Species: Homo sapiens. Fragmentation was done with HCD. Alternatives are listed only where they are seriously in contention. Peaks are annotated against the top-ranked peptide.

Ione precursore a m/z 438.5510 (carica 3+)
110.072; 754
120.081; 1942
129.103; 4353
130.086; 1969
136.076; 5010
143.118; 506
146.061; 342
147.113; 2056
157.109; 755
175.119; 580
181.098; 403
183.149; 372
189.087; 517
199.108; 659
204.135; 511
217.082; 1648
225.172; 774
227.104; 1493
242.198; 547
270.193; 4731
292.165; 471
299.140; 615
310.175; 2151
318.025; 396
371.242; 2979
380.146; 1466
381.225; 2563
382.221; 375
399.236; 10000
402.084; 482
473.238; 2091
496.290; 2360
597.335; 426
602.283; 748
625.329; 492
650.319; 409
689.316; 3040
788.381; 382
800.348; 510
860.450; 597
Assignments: y1 at 147.113 | y2 at 310.175 | y3 at 473.238 | y4 at 602.283 | y5 at 689.316 | b2 at 270.193 | b3 at 399.236 | b4 at 496.290 | b5 at 625.329 | y1-H2O at 129.103 | y1-NH3 at 130.086 | y2-H2O at 292.165 | y6-H2O at 800.348 | b3-H2O at 381.225 | a2 at 242.198 | a3 at 371.242 | a5 at 597.335 | internal ES-CO at 189.087 | internal EP-CO at 199.108 | internal ES at 217.082 | internal EP at 227.104 | internal SEY at 380.146 | immonium Y at 136.076
ID: RLEPESEYYK
Probability correct: 99%
Modified residues: none
Elemental formula: C59H88N14O20
Monoisotopic mass: 1312.6299 Da
Intensity explained: 84%
From protein: Angiopoietin-related protein 2 (ANGPTL2, Q9UKU9)
Location: 385-394